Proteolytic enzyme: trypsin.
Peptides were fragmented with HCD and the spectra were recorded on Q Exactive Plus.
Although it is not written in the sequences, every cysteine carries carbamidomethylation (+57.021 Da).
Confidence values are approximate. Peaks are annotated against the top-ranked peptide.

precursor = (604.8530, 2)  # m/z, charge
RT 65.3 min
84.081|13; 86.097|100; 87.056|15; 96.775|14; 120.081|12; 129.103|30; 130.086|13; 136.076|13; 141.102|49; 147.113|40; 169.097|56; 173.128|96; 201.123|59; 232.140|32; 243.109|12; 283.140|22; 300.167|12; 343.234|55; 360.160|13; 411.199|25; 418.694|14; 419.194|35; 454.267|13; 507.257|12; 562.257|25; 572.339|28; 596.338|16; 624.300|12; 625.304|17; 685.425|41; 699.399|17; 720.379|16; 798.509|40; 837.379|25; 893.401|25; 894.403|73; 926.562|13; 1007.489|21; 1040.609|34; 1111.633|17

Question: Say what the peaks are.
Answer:
  84.08 immonium K-NH3
  86.10 immonium L/I
  87.06 immonium N
  129.10 y1-H2O
  130.09 y1-NH3
  141.10 a2
  147.11 y1
  169.10 b2
  243.11 int NQ
  283.14 b3
  343.23 y3
  411.20 b4
  454.27 y4-NH3
  507.26 b5-NH3
  572.34 y5
  596.34 precursor-NH3++
  685.43 y6
  798.51 y7
  926.56 y8
  1040.61 y9

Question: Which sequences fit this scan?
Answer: PANQLLTQPVK
Chance of being right: 99%

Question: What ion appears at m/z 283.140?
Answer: m/z 283.140 is identified as b3, representing the first 3 residues (PAN), charge 1+.